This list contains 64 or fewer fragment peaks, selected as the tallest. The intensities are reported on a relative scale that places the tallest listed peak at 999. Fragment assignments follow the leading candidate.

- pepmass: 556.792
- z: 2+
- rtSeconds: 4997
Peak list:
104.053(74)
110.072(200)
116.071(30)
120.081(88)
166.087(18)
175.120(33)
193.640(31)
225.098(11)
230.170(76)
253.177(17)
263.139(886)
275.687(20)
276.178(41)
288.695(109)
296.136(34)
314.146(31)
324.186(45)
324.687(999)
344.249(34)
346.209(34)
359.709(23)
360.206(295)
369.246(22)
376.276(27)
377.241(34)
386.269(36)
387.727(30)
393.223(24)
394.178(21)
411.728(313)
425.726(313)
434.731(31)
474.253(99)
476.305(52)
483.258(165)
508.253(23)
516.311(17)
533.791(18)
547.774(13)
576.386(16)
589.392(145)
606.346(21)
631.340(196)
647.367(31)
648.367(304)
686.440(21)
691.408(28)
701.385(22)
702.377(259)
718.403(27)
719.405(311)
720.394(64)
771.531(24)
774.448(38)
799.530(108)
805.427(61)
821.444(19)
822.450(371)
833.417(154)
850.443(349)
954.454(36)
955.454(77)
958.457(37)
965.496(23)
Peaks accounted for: 104.05 M immonium | 120.08 F immonium | 166.09 y1 | 230.17 cleaved tag | 263.14 y2 | 360.21 b4²⁺ | 386.27 b1 | 394.18 y3 | 425.73 b5²⁺ | 474.25 b6²⁺ | 516.31 b2-NH3 | 631.34 b3-NH3 | 648.37 b3 | 691.41 a4 | 702.38 b4-NH3 | 719.41 b4 | 822.45 a5 | 833.42 b5-NH3 | 850.44 b5
Interpretation: [TMT6plex]-RFDAMPF (fairly high)
Modifications: a TMT 6/10/11-plex tag on the N-terminus
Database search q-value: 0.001
Protein's organism: Mus musculus
Observed mass: 1111.569 Da

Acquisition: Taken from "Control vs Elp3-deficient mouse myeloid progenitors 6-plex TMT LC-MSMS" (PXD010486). The biological source of the sample is Mus musculus. Sample details: material: bone marrow myeloid progenitor cells (Lineage- Sca1- Kit+); genotypes mixed: control (Elp3 floxed) and Elp3-deficient (Elp3 floxed vav-iCre), 3 each. Digestion was done with trypsin. Spectra from Q Exactive.